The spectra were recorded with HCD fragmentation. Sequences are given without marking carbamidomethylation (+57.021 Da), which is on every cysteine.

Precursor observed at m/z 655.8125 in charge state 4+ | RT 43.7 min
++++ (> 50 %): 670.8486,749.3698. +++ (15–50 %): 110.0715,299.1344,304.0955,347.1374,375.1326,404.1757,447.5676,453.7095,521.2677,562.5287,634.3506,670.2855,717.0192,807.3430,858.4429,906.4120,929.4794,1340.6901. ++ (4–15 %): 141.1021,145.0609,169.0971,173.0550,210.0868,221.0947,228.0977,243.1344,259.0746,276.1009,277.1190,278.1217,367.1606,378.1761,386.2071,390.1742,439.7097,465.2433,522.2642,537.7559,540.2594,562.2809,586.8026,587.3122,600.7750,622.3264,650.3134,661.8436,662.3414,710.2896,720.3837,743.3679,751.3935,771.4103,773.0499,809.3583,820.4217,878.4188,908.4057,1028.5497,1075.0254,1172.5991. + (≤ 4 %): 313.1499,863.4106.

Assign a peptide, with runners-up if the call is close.
N(+0.98)GMAPPGDTAMHVPAGSVASHLGTTSR [0.99]

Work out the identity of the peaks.
immonium H 110.0715, int AP-CO 141.1021, a2 145.0609, int AP 169.0971, b2 173.0550, a3 276.1009, b3 304.0955, int PAGS 313.1499, a4 347.1374, int PPGD 367.1606, b4 375.1326, y7++ 386.2071, y14+++ 447.5676, y9++ 465.2433, y5 521.2677, y12++ 586.8026, y13++ 622.3264, y6 634.3506, y14-H2O++ 661.8436, y14-NH3++ 662.3414, y14++ 670.8486, y22+++ 717.0192, y15++ 720.3837, y23+++ 749.3698, y7 771.4103, y24+++ 773.0499, y8 858.4429, y9 929.4794, y10 1028.5497, y22++ 1075.0254, y12 1172.5991, y14 1340.6901

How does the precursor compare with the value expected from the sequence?
Compared with the calculated m/z (655.8115), the error amounts to +1.5 ppm.

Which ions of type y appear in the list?
y5, y6, y7, y8, y9, y10, y12, y13, y14, y15, y22, y23 and y24.

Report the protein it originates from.
Tumor necrosis factor ligand superfamily member 8 (TNFSF8, P32971), residues 10 to 36.